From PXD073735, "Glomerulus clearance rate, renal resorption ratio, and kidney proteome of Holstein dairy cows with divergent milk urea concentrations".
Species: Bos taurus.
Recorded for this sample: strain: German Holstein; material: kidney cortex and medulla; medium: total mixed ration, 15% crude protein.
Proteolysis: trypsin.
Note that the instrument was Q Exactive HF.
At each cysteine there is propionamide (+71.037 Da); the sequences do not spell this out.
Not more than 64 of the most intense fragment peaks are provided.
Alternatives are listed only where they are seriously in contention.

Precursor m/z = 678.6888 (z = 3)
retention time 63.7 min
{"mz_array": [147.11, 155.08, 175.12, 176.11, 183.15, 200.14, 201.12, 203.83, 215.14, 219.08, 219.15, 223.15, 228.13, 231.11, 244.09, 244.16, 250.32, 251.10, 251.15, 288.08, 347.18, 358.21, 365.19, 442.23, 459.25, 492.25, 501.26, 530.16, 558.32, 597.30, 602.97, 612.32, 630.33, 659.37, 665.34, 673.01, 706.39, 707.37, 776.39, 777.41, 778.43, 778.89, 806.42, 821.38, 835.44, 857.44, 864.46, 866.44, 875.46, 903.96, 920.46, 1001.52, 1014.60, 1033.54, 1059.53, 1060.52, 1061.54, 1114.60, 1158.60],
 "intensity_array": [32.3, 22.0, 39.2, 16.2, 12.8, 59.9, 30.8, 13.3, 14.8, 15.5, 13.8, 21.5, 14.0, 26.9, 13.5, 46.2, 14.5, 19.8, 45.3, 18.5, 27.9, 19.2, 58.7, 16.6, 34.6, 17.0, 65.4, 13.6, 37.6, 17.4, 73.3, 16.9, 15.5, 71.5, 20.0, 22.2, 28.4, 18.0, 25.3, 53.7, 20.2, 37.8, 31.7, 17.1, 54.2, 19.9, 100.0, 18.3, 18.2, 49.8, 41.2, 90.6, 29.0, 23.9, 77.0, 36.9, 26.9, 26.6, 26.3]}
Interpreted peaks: 175.12 is y1; 706.39 is y6; 777.41 is y7; 864.46 is y8; 1001.52 is y9; 501.26 is y9²⁺; 1114.60 is y10; 778.89 is y14²⁺; 835.44 is y15²⁺; 903.96 is y16²⁺; 602.97 is y16³⁺; 228.13 is b2; 365.19 is b3; 821.38 is b7; 920.46 is b8; 1033.54 is b9; 492.25 is y9-H2O²⁺; 347.18 is b3-H2O; 200.14 is a2; 673.01 is precursor-NH3³⁺; 223.15 is int(IH-CO); 251.15 is int(IH); 442.23 is int(DNVL)
Best match: NIHINDNVLHSAFEVGVR - 99%
Explained intensity: 52% | Source protein: GDP-L-fucose synthase (GFUS, A0A3Q1M2A1) | Taxon: Bos taurus | Stretches of unproven order: N1-I2, N5-N7, F13-V17